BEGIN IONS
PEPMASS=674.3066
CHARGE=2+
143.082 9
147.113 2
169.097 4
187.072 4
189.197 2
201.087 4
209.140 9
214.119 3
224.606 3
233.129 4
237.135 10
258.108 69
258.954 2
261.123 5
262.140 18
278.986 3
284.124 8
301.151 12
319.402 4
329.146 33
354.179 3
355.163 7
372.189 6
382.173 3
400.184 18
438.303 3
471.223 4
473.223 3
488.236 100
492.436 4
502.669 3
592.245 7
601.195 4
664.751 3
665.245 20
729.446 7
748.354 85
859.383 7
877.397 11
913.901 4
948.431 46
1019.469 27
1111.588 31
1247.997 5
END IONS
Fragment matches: y1 (147.113); y2 (262.140); y4 (488.236); y6 (748.354); y7 (877.397); y8 (948.431); y9 (1019.469); b2 (143.082); b3 (258.108); b4 (329.146); b5 (400.184); b6 (471.223); y7-H2O (859.383); b5-H2O (382.173); a4 (301.151); a5 (372.189); internal-AD (187.072); internal-AE (201.087); internal-AAA (214.119); internal-PY-CO (233.129); internal-PY (261.123)
Leading candidate: AADAAAEPYPEDK (99%)
Formula: C58H86N14O23; Monoisotopic mass: 1346.5990 Da; Precursor mass error: -0.3 ppm; Share of listed intensity explained: 76%; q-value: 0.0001; Source protein: Calcium uptake protein 1, mitochondrial (Micu1, Q8VCX5); Measured neutral mass: 1346.599 Da

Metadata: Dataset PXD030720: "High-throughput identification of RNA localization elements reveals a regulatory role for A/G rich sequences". Derived from Mus musculus. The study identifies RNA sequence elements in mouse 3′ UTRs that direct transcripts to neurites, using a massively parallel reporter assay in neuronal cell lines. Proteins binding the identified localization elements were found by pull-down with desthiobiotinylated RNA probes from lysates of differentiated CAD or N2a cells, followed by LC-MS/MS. Desthiobiotinylated in vitro transcribed RNA probes on streptavidin beads incubated with differentiated CAD or N2a cell lysate; eluates TCA-precipitated, microwave-assisted trypsin digestion; nanoAcquity UPLC with Q Exactive, HCD; MaxQuant label-free. Experimental condition: material: RNA pull-down eluate from differentiated neuronal cell lysate; extract: desthiobiotinylated RNA affinity purification. Proteolysis: trypsin. Analysis was carried out on Q Exactive HF. These are deconvoluted peaks, so an ion of higher charge, the precursor included, can appear at its 1+ m/z.